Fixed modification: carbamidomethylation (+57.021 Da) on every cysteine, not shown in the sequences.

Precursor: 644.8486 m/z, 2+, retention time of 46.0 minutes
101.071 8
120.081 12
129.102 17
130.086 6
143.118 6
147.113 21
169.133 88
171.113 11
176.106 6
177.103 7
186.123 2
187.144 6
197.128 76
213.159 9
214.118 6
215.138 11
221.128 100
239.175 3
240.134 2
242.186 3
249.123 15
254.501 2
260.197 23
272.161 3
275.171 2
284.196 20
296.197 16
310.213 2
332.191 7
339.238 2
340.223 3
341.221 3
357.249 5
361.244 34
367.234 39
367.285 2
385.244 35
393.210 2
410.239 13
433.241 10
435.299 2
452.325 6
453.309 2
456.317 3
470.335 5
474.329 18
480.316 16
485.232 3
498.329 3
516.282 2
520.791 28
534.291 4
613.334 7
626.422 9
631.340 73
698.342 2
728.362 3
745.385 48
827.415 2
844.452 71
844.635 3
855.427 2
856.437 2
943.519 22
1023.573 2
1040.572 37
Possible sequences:
  TFPVVNPTTGQK 99%
Formula: C58H93N15O18; Precursor mass error: +0.3 ppm; Bond coverage: 10 of 11; Protein: Omega-crystallin (DPMN_143512, A0A9D4GGH5); Residues: 32-43; Species: Dreissena polymorpha; Order not fixed by the main ion series: T1-F2
Fragment assignments:
- 221.128: a2
- 169.133: internal PV-CO
- 197.128: internal PV
- 631.340: y6
- 844.452: y8
- 745.385: y7
- 1040.572: y10
- 520.791: y10(2+)
- 943.519: y9
- 147.113: y1
- 129.102: y1-H2O
- 296.197: internal PVV
- 249.123: b2
- 410.239: internal PVVN
- 120.081: Imm-F
- 433.241: y4
- 101.071: Imm-Q
- 332.191: y3
- 613.334: y6-H2O
- 130.086: y1-NH3
- 214.118: internal VN
- 534.291: y5
- 728.362: y7-NH3
- 485.232: internal PTTGQ
- 516.282: y5-H2O
- 275.171: y2
- 186.123: internal VN-CO

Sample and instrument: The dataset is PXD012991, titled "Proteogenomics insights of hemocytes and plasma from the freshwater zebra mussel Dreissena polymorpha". Source organism: Dreissena polymorpha. For digestion, trypsin was used. Spectrometer: Q Exactive.